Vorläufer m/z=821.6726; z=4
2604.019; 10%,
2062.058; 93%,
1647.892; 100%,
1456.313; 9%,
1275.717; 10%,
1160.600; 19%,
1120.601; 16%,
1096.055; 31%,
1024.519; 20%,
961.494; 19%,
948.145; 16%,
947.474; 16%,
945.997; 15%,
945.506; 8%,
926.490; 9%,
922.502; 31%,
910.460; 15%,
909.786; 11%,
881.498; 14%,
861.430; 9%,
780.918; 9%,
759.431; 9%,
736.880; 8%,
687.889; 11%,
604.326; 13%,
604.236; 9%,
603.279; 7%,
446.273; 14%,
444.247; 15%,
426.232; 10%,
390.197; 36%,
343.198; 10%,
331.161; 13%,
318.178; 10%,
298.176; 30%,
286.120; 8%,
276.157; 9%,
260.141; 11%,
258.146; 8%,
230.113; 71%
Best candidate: LTTQLFNM[Oxidation]KEGDEISWVRPTGIFTINEK [good, 90%]
PTMs: oxidation on M8
Formula: C147H231N37O46S
Calculated mass: 3282.6595 Da
Precursor error: +0.6 ppm
Explained intensity: 65%
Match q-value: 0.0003
Precursor neutral mass: 3282.661 Da
Residues the ladder does not order: L1-Q4, F6-K9, G11-D12, E13-I14, R18-F23, T24-I25, E27-K28
Annotation:
2604.019; 10% "?",
2062.058; 93% "y18",
1647.892; 100% "y14",
1456.313; 9% "?",
1275.717; 10% "y11",
1160.600; 19% "?",
1120.601; 16% "?",
1096.055; 31% "y19++",
1024.519; 20% "?",
961.494; 19% "?",
948.145; 16% "?",
947.474; 16% "y24+++",
945.997; 15% "?",
945.506; 8% "y16++",
926.490; 9% "?",
922.502; 31% "?",
910.460; 15% "?",
909.786; 11% "y23+++",
881.498; 14% "?",
861.430; 9% "?",
780.918; 9% "y13++",
759.431; 9% "?",
736.880; 8% "?",
687.889; 11% "y12++",
604.326; 13% "y5",
604.236; 9% "?",
603.279; 7% "?",
446.273; 14% "?",
444.247; 15% "b4",
426.232; 10% "b4-H2O",
390.197; 36% "y3",
343.198; 10% "int TQL",
331.161; 13% "int TTQ",
318.178; 10% "?",
298.176; 30% "b3-H2O",
286.120; 8% "?",
276.157; 9% "y2",
260.141; 11% "?",
258.146; 8% "y2-H2O",
230.113; 71% "int TQ"

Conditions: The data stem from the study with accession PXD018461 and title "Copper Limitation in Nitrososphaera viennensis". The sample was taken from Nitrososphaera viennensis EN76. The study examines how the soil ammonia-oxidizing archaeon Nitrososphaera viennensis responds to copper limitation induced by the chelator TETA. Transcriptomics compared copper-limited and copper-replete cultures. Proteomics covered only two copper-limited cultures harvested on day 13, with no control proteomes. Experimental condition: strain: EN76; material: cells; treatment: copper limitation (TETA chelator); time: 13 days; extract: TRIzol protein extract. The proteins underwent trypsin digestion. Which instrument? Q Exactive Plus. Note that fragments of known charge are reported as if singly charged.